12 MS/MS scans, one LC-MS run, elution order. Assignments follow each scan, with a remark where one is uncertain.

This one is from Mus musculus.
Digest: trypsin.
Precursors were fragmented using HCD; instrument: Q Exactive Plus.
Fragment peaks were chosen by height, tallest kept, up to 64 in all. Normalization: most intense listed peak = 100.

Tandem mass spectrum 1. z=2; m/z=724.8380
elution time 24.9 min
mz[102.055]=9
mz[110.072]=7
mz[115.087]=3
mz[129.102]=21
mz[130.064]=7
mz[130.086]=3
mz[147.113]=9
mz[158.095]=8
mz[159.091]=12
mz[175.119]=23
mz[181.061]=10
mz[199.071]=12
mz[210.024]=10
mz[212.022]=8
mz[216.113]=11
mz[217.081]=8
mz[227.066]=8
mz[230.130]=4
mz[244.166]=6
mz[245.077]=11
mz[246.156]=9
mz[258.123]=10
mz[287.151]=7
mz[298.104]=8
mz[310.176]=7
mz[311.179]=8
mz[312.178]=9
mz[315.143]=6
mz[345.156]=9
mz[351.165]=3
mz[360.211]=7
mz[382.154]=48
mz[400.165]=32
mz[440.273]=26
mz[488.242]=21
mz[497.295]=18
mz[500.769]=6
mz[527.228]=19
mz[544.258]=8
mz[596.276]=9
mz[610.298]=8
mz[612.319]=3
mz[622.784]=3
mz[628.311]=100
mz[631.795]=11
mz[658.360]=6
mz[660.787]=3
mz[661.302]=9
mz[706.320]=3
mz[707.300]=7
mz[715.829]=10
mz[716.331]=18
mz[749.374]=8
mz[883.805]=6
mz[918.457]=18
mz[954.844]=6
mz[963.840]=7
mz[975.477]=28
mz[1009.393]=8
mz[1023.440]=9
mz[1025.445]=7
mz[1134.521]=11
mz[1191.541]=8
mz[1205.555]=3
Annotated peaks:
147.113  y1
497.295  y3
612.319  y4
749.374  y5
975.477  y7
488.242  y7++
1191.541  y9
596.276  y9++
631.795  y10++
258.123  b2
345.156  b3
129.102  y1-H2O
130.086  y1-NH3
544.258  y8-NH3++
622.784  y10-H2O++
230.130  a2
715.829  precursor-H2O++
716.331  precursor-NH3++
102.055  imm. E
110.072  imm. H
159.091  imm. W
Rank 1: WASEPEHDH(+57.02)RK
Match confidence: 30%
Not ruled out: WASEPEHD(+57.02)HRK [25%]; WASEPEH(+57.02)DHRK [20%]
Too few site-determining ions to place the modification firmly.

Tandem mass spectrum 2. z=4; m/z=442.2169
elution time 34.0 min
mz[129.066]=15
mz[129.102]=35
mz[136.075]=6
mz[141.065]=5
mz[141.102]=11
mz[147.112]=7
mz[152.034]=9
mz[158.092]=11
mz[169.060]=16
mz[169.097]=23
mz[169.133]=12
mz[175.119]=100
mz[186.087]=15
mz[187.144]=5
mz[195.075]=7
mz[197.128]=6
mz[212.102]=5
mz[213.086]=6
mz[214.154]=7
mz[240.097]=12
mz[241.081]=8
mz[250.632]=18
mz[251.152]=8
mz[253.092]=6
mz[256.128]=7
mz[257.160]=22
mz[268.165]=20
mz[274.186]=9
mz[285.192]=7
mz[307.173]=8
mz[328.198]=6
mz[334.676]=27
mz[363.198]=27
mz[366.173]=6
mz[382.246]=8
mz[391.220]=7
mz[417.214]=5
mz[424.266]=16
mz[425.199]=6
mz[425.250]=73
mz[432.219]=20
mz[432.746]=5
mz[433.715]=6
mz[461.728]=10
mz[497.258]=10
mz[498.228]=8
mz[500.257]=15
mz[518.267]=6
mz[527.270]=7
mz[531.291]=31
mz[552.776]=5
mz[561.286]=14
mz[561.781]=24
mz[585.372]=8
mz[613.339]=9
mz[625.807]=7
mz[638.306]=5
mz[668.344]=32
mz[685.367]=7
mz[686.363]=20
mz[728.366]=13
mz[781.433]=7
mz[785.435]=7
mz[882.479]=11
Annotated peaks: none
Rank 1: unassigned

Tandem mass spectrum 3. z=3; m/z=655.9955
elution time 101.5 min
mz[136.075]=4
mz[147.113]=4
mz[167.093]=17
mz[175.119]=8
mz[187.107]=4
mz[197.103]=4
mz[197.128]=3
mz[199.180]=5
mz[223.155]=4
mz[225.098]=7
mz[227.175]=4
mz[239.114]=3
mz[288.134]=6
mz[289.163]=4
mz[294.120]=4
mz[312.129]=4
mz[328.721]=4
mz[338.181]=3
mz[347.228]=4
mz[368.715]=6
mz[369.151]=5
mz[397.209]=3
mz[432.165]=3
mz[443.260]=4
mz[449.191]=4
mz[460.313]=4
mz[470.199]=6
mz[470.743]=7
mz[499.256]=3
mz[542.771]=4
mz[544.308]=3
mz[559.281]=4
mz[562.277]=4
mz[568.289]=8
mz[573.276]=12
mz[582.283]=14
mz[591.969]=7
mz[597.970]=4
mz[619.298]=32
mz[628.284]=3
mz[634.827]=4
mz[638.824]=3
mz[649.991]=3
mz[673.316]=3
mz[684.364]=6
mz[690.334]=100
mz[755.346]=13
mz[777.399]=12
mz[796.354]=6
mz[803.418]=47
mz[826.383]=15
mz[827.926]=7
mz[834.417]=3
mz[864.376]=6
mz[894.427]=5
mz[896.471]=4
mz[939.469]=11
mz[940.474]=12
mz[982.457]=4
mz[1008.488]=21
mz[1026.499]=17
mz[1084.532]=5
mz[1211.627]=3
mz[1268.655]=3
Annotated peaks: none
Rank 1: no confident match

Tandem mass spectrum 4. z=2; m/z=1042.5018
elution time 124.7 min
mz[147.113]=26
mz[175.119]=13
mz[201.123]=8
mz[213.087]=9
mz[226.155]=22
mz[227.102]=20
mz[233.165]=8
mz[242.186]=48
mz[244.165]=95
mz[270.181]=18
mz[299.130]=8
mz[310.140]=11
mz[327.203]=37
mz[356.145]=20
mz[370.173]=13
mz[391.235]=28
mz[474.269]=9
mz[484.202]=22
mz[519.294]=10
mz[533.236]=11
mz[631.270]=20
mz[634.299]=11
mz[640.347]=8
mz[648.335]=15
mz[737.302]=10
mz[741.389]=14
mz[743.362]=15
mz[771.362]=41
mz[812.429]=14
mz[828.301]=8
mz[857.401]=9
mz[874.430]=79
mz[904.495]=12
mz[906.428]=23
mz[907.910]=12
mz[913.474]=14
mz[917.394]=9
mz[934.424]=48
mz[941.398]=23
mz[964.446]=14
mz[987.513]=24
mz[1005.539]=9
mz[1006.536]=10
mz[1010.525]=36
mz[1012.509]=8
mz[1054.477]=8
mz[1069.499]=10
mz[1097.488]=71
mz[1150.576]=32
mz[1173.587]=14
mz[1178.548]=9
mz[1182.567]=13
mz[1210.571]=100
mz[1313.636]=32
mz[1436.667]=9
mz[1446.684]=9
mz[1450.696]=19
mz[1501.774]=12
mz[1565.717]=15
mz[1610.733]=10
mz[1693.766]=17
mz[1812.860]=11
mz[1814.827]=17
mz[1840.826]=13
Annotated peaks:
147.113  y1
244.165  y2
391.235  y3
519.294  y4
648.335  y5
874.430  y7
987.513  y8
1150.576  y9
1313.636  y10
1450.696  y11
1610.733  y12
1814.827  y14
907.910  y14++
964.446  y15++
270.181  b2
327.203  b3
474.269  b4
634.299  b5
771.362  b6
934.424  b7
1097.488  b8
1210.571  b9
1436.667  b11
1565.717  b12
1693.766  b13
1840.826  b14
226.155  y2-H2O
857.401  y7-NH3
242.186  a2
743.362  a6
906.428  a7
1069.499  a8
227.102  int(PE)
356.145  int(PEE)
484.202  int(PEEQ)
631.270  int(PEEQF)
Rank 1: (+57.02)-VLGFC(+57.02)HYYLPEEQFPK
Match confidence: 85%
Mods: carbamidomethylation on the N-terminus and carbamidomethylation on C5; Share of listed intensity explained: 75%

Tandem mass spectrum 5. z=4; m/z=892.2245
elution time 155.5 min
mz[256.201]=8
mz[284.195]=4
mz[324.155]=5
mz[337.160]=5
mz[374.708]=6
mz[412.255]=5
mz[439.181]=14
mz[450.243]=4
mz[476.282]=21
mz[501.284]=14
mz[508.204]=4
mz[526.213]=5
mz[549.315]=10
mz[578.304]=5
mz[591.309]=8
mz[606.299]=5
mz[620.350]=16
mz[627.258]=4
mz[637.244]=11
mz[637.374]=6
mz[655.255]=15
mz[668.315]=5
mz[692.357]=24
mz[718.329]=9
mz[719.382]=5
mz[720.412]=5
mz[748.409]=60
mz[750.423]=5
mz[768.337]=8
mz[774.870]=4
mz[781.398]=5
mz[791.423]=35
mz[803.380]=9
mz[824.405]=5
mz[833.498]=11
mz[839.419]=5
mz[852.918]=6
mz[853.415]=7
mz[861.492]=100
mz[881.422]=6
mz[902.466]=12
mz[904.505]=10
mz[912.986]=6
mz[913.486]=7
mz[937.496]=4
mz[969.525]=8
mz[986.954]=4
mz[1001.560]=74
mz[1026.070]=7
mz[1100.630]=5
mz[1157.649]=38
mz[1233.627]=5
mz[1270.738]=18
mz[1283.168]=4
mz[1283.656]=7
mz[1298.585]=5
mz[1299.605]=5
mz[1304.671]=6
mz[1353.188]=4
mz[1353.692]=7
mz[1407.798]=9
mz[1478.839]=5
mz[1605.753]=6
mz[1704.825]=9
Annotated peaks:
476.282  y4
591.309  y5
692.357  y6
791.423  y7
904.505  y8
1001.560  y9
501.284  y9++
1100.630  y10
1157.649  y11
1270.738  y12
1407.798  y13
1478.839  y14
912.986  y17++
969.525  y18++
1026.070  y19++
1304.671  y24++
1353.188  y25++
902.466  y25+++
284.195  b2
412.255  b3
549.315  b4
620.350  b5
748.409  b6
374.708  b6++
861.492  b7
1233.627  b22++
1283.168  b23++
256.201  a2
720.412  a6
833.498  a7
324.155  int(PPE)
337.160  int(QHA)
439.181  int(PPED)
450.243  int(IQHA)
526.213  int(PPEDS)
655.255  int(PPEDSE)
913.486  y17++ 13C
1353.692  y25++ 13C
Rank 1: (+57.02)-LIQHAQIPPEDSEIITNMAHLGVPIVTDSTLR
Match confidence: 70%

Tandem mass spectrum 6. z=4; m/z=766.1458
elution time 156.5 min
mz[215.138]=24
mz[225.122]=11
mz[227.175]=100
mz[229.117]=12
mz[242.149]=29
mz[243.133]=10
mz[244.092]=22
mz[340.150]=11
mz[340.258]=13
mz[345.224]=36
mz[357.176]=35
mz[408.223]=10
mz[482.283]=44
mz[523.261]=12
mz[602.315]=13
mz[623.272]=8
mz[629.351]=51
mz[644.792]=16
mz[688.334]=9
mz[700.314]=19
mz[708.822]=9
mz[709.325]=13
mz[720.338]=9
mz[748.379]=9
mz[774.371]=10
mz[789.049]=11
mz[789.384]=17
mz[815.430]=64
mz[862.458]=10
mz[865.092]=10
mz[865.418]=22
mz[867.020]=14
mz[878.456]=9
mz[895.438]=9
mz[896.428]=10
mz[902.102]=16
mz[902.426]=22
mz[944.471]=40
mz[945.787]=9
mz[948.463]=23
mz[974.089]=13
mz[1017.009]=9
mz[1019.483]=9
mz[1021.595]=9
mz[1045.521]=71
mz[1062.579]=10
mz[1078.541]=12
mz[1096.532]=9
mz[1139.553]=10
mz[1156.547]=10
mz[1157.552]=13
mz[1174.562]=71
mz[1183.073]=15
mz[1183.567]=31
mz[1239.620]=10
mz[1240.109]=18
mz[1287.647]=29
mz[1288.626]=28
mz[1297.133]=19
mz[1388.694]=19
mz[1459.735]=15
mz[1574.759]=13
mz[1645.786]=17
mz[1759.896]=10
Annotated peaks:
345.224  y3
482.283  y4
629.351  y5
815.430  y6
408.223  y6++
944.471  y7
1045.521  y8
523.261  y8++
1174.562  y9
1287.647  y10
1388.694  y11
1459.735  y12
1574.759  y13
1645.786  y14
948.463  y16++
1017.009  y17++
1139.553  y20++
1183.073  y21++
789.049  y21+++
1239.620  y22++
1297.133  y23++
865.092  y23+++
227.175  b2
340.258  b3
1156.547  y9-H2O
878.456  b17-H2O++
215.138  int(TL)
225.122  int(LE-H2O)
229.117  int(DL)
242.149  int(LQ)
243.133  int(LE)
244.092  int(QD)
357.176  int(LQD)
789.384  y21+++ 13C
1157.552  y9-H2O 13C
1183.567  y21++ 13C
Rank 1: ILLQDLSSSAHHLAN(+0.98)ATLETEWFHGLR selected as M+1
Match confidence: 90%
Mods: deamidation on N15; Share of listed intensity explained: 72%

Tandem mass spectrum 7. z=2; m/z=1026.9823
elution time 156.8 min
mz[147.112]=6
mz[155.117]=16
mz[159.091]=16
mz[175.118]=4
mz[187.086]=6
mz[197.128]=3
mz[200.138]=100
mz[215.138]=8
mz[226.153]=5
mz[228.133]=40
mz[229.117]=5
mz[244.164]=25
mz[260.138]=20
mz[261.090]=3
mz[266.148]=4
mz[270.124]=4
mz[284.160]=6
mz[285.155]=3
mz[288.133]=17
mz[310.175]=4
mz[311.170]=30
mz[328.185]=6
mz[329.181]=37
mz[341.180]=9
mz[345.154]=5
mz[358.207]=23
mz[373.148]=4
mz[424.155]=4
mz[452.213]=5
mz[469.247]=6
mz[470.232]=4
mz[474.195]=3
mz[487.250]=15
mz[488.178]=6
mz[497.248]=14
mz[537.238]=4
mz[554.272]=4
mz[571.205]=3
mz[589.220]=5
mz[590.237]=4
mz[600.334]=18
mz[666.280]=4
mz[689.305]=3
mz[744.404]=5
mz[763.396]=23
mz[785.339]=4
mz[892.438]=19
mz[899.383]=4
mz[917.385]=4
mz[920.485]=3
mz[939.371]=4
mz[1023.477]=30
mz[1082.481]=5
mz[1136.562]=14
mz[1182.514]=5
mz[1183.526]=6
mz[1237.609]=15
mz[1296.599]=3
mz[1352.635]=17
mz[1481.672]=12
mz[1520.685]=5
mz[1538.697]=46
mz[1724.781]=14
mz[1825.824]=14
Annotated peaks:
147.112  y1
244.164  y2
358.207  y3
487.250  y4
600.334  y5
763.396  y6
892.438  y7
1023.477  y8
1136.562  y9
1237.609  y10
1352.635  y11
1481.672  y12
1538.697  y13
1724.781  y14
1825.824  y15
228.133  b2
329.181  b3
226.153  y2-H2O
341.180  y3-NH3
1520.685  y13-H2O
311.170  b3-H2O
497.248  b4-H2O
554.272  b5-H2O
899.383  b8-H2O
200.138  a2
197.128  int(IT-H2O)
215.138  int(IT)
260.138  int(TW-CO)
261.090  int(ME)
270.124  int(TW-H2O)
288.133  int(TW)
345.154  int(TWG)
373.148  int(WGE)
424.155  int(MEY)
474.195  int(TWGE)
488.178  int(WGED)
537.238  int(LMEY)
159.091  imm. W
Rank 1: (+57.02)-GITWGEDTLMEYLENPK
Match confidence: 70%

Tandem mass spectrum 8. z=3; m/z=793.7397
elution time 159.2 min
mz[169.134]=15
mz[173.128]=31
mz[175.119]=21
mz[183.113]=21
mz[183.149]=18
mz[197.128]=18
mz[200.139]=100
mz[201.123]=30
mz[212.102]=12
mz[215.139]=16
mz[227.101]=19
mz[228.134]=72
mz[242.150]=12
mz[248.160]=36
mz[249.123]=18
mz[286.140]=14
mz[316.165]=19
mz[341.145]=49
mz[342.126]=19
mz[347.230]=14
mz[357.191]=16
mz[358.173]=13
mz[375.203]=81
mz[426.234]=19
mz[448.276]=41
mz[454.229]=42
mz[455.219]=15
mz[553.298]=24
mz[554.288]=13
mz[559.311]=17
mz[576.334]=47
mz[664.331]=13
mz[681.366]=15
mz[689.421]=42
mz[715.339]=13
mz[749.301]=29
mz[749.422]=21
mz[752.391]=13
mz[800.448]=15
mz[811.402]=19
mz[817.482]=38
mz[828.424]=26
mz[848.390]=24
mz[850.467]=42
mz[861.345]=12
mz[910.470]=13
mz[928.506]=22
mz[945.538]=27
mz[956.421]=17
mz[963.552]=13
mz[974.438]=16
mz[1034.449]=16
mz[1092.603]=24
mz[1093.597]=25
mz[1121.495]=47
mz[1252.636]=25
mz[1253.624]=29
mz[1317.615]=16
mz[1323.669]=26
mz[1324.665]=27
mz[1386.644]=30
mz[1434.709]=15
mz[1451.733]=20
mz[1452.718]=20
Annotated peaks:
248.160  y2
347.230  y3
448.276  y4
576.334  y5
689.421  y6
817.482  y7
945.538  y8
1092.603  y9
1252.636  y10
1323.669  y11
1451.733  y12
228.134  b2
375.203  b3
715.339  b6
828.424  b7
559.311  y5-NH3
800.448  y7-NH3
928.506  y8-NH3
1434.709  y12-NH3
357.191  b3-H2O
358.173  b3-NH3
811.402  b7-NH3
910.470  b8-NH3
200.139  a2
173.128  int(TV-CO)
183.113  int(TV-H2O)
201.123  int(TV)
227.101  int(PE)
242.150  int(QI)
341.145  int(PEN)
454.229  int(PENL)
553.298  int(PENLV)
1093.597  y9 13C
1324.665  y11 13C
Rank 1: NLFPENLVQAC(+57.02)FQQIQTVTK selected as M+1
Match confidence: 45%
Not ruled out: NLFPENLVQ(+0.98)AC(+57.02)FQQIQTVTK [45%]
Either deamidation, or the instrument picked a heavier isotope.

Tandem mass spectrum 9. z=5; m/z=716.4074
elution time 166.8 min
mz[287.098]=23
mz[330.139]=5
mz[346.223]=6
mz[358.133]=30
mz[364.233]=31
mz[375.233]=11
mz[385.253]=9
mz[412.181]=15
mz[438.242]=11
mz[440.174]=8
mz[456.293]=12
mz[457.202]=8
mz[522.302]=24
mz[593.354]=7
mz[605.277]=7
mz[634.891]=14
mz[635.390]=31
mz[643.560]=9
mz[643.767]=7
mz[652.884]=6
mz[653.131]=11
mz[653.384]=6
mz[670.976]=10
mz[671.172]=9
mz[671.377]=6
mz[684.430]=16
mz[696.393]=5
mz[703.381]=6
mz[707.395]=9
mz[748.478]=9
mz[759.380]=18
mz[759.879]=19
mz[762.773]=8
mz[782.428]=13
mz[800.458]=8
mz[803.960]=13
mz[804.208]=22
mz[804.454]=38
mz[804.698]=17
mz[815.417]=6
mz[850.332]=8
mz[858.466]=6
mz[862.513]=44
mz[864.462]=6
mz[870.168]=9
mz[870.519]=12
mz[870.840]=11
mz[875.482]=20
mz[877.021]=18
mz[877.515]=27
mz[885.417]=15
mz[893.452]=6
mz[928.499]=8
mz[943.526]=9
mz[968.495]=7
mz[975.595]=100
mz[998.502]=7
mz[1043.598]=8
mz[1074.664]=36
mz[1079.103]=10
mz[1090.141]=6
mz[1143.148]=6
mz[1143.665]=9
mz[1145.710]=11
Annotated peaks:
385.253  y3
456.293  y4
593.354  y5
707.395  y6
875.482  y8
438.242  y8++
858.466  y15++
943.526  y17++
1043.598  y19++
1079.103  y20++
1143.148  y21++
870.168  y24+++
364.233  b3
782.428  b7
968.495  b8
346.223  b3-H2O
Rank 1: LLHPPSHWPLIKATVGLIRNLALC(+57.02)PANHAPLR selected as M+2
Match confidence: 90%
Mods: carbamidomethylation on C24; Share of listed intensity explained: 19%

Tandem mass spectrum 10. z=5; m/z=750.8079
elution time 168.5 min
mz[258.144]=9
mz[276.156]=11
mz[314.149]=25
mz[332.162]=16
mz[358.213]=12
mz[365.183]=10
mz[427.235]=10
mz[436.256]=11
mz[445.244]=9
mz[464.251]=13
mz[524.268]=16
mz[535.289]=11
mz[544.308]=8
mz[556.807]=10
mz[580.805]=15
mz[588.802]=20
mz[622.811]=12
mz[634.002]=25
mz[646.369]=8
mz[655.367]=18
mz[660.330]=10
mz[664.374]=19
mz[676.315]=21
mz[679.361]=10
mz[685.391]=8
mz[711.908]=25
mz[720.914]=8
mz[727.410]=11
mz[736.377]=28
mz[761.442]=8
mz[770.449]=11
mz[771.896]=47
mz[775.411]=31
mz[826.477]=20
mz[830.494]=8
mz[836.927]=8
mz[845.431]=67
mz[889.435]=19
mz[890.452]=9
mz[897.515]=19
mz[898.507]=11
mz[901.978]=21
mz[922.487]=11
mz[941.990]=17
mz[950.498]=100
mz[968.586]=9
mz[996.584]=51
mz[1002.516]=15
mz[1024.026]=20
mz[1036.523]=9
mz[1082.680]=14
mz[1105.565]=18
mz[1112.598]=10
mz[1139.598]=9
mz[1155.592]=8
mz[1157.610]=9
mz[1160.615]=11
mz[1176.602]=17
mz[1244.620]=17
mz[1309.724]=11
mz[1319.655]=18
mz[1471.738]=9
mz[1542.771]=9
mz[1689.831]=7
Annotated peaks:
276.156  y2
676.315  y6
889.435  y8
1002.516  y9
1244.620  y11
622.811  y11++
679.361  y12++
1471.738  y13
736.377  y13++
1542.771  y14
771.896  y14++
845.431  y15++
901.978  y16++
950.498  y17++
634.002  y17+++
1024.026  y18++
1105.565  y19++
897.515  b9
996.584  b10
664.374  b13++
720.914  b14++
770.449  b15++
258.144  y2-H2O
941.990  y17-NH3++
1309.724  b13-H2O
655.367  b13-H2O++
711.908  b14-H2O++
761.442  b15-H2O++
968.586  a10
314.149  int(PFS-H2O)
332.162  int(PFS)
358.213  int(FPL)
445.244  int(PFSI)
Rank 1: GLGATLLRDVPFSIVYFPLFANLNQLGRPSSEEK selected as M+1
Match confidence: 99%
Mods: none; Share of listed intensity explained: 66%

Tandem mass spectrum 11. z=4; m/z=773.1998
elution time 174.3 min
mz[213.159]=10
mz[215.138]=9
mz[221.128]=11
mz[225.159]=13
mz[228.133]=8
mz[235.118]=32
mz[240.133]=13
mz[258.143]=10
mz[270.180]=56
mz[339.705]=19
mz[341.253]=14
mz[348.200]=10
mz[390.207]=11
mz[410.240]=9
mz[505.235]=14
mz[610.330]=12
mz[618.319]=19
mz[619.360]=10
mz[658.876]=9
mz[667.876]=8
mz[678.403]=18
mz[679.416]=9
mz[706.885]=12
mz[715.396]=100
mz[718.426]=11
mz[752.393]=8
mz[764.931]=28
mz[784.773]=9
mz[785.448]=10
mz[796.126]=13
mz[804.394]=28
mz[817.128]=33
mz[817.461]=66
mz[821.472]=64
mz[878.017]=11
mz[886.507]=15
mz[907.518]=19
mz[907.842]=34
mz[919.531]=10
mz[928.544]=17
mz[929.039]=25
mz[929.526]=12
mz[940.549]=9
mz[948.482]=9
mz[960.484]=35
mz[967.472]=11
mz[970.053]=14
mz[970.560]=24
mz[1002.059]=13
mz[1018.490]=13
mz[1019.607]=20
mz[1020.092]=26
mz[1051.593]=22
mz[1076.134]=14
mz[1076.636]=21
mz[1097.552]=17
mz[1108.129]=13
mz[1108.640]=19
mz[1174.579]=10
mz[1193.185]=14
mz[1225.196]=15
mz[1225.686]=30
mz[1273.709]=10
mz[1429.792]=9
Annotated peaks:
678.403  y5
339.705  y5++
610.330  y11++
1429.792  y13
715.396  y13++
764.931  y14++
821.472  y15++
878.017  y16++
928.544  y17++
619.360  y17+++
1002.059  y18++
1051.593  y19++
1108.129  y20++
784.773  y21+++
1225.196  y22++
817.128  y22+++
907.518  y25+++
940.549  y26+++
270.180  b3
667.876  b13++
706.885  y13-NH3++
919.531  y17-H2O++
970.053  y18-CH4SO++
1076.134  y20-CH4SO++
1193.185  y22-CH4SO++
658.876  b13-H2O++
213.159  int(LV)
215.138  int(TI)
228.133  int(IGG)
235.118  int(PH)
240.133  int(VSA-H2O)
258.143  int(VSA)
348.200  int(LPH)
817.461  y22+++ 13C
929.039  y17++ 13C
970.560  y18-CH4SO++ 13C
1076.636  y20-CH4SO++ 13C
1108.640  y20++ 13C
Rank 1: VGLVSALPHLVM(+15.99)TIIVPIGGQIADFLRSR selected as M+1
Match confidence: 99%
Mods: oxidation on M12; Share of listed intensity explained: 66%

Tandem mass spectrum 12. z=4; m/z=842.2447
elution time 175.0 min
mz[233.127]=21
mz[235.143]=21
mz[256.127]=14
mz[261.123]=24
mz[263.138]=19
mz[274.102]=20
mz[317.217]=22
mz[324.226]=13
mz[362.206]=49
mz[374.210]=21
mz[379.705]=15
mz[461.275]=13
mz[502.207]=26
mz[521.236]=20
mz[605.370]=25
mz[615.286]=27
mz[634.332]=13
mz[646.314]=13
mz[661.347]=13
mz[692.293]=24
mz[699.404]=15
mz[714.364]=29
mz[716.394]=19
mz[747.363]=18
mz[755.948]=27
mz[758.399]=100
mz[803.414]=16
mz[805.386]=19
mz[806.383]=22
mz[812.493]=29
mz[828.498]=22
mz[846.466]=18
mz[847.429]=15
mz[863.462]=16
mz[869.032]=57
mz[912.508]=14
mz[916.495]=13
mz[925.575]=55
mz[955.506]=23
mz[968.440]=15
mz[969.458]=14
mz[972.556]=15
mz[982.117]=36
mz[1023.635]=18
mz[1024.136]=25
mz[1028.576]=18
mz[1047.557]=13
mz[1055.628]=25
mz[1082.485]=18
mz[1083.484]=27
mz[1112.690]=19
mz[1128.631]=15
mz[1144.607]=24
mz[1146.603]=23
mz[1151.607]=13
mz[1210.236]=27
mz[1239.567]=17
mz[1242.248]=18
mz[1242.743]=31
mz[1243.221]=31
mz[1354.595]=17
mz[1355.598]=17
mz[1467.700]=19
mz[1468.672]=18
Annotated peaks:
317.217  y3
661.347  y7
758.399  y8
379.705  y8++
1128.631  y12
699.404  y14++
755.948  y15++
812.493  y16++
869.032  y17++
925.575  y18++
982.117  y19++
1055.628  y20++
1242.248  y23++
828.498  y23+++
362.206  b3
461.275  b4
955.506  y10-NH3
1023.635  y20-CH4SO++
1210.236  y23-CH4SO++
716.394  b7-H2O
863.462  b8-H2O
274.102  int(SEG)
374.210  int(IM(+15.99)L)
1024.136  y20-CH4SO++ 13C
1242.743  y23++ 13C
Rank 1: VVYVTATFPYIM(+15.99)LLILLIRGVTLPGASEGIK selected as M+2
Match confidence: 90%
Mods: oxidation on M12; Share of listed intensity explained: 49%